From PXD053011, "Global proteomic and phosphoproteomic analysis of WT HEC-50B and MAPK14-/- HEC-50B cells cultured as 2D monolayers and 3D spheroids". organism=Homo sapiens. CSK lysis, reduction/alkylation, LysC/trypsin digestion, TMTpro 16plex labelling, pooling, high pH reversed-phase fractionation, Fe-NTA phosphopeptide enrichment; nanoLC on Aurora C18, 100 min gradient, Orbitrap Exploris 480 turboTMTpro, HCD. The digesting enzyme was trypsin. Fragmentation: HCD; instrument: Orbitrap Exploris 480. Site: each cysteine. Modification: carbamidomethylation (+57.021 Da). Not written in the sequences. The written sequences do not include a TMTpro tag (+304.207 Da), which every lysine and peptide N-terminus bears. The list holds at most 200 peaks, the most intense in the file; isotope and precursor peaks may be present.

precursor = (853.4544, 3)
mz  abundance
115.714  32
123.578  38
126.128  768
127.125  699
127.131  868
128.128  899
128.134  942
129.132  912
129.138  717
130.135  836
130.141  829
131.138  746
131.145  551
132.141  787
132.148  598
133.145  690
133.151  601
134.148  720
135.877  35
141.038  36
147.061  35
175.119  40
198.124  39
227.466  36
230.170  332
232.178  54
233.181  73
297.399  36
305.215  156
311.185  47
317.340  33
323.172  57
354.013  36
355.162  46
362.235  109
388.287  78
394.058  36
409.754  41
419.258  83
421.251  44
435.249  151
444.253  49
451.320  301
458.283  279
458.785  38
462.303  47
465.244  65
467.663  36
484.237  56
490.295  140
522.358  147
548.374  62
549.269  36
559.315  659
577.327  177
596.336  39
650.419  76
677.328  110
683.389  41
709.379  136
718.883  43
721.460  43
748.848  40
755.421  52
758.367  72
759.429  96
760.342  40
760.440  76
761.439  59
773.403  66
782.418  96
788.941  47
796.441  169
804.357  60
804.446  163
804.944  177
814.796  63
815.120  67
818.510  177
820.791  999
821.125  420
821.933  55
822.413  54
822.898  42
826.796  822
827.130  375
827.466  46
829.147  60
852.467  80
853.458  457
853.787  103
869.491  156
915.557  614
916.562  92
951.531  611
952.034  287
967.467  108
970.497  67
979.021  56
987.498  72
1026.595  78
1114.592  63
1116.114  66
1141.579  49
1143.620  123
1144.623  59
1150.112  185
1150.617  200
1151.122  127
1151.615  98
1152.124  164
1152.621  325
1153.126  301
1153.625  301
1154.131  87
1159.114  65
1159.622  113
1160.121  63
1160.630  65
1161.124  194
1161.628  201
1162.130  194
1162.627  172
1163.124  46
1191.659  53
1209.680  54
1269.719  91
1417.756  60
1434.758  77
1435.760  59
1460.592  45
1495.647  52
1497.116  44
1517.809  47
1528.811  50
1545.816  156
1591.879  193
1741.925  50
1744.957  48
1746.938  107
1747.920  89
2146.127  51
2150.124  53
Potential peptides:
#1 GGAS(+79.97)PGRPPQPEQPPAQAK (0.99)
Mods: phosphorylation on S4
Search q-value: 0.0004
Taxon: Homo sapiens
Residues whose order the peaks leave open: P5-R7, P8-Q10, P11-E12
Peak assignments:
  126.128 reporter
  127.125 reporter
  127.131 reporter
  128.128 reporter
  128.134 reporter
  129.132 reporter
  129.138 reporter
  130.135 reporter
  130.141 reporter
  131.138 reporter
  131.145 reporter
  132.141 reporter
  132.148 reporter
  133.145 reporter
  133.151 reporter
  134.148 reporter
  305.215 tag ion
  311.185 int. PGR
  323.172 int. PPQ
  355.162 int. QPE
  362.235 b1
  409.754 y5^2+
  419.258 b2
  435.249 b7-H3PO4^2+
  451.320 y1
  458.283 y6^2+
  458.785 y6^2+ iso1
  462.303 a3
  465.244 int. PPAQA
  484.237 b7^2+
  490.295 b3
  522.358 y2
  549.269 int. PPQPE
  559.315 b4-H3PO4
  596.336 b10-H3PO4^2+
  650.419 y3
  677.328 int. PPQPEQ
  709.379 b12-H3PO4^2+
  721.460 y4
  758.367 b12^2+
  773.403 b13-H3PO4^2+
  796.441 y12^2+
  818.510 y5
  820.791 precursor-H3PO4^3+
  821.125 precursor-H3PO4^3+ iso1
  821.933 b14-H3PO4^2+
  869.491 b7-H3PO4
  915.557 y6
  916.562 y6 iso1
  951.531 y15^2+
  952.034 y15^2+ iso1
  967.467 b7
  1026.595 y7-NH3
  1191.659 b10-H3PO4
  1269.719 y9
  1417.756 b12-H3PO4
  1545.816 b13-H3PO4
  1591.879 y12